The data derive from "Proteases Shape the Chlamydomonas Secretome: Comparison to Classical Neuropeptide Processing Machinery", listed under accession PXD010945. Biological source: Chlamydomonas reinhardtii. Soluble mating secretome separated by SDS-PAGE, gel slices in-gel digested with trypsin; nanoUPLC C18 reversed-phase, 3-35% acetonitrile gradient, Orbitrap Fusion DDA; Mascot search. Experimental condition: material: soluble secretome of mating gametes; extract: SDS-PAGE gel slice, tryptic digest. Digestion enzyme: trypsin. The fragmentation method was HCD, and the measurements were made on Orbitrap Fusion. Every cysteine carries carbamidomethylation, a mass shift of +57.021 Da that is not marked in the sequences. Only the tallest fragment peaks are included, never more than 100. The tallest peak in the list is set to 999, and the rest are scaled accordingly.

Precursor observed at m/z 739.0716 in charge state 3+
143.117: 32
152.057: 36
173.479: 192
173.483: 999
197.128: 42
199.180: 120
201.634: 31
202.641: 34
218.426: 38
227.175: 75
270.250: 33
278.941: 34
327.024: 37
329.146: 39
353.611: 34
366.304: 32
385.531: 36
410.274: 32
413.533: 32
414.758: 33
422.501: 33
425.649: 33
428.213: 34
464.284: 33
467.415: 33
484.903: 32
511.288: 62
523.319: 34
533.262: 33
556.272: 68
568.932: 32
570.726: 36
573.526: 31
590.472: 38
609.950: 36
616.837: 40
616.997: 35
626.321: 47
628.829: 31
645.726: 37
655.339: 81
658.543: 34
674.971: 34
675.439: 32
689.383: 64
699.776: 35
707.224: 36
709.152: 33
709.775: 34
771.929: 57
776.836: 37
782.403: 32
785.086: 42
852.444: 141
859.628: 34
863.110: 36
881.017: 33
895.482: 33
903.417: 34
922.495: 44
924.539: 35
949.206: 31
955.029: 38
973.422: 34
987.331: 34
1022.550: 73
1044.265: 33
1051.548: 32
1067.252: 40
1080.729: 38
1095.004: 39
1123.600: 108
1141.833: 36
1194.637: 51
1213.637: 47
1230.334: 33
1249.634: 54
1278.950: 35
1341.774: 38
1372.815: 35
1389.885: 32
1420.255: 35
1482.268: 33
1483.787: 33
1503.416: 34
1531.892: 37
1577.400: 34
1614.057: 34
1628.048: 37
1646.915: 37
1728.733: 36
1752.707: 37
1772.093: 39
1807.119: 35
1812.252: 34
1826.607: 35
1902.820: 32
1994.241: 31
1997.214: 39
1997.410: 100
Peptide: AAVDAGAVPVAVATGIYTAEQLK
How sure: 90%
Other contenders: none in contention
Elemental formula: C99H163N25O32 | Bond coverage: 9 of 22 | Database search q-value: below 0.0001 | Observed mass: 2214.193 Da | Residues whose order the peaks leave open: A1-A5, G6-A7, P9-A11, G15-I16, T18-K23
Assignments: y6 at 689.383; y7 at 852.444; y9 at 1022.550; y10 at 1123.600; y11 at 1194.637; b5 at 428.213; b7 at 556.272; b8 at 655.339; b11 at 922.495; y15-H2O++ at 771.929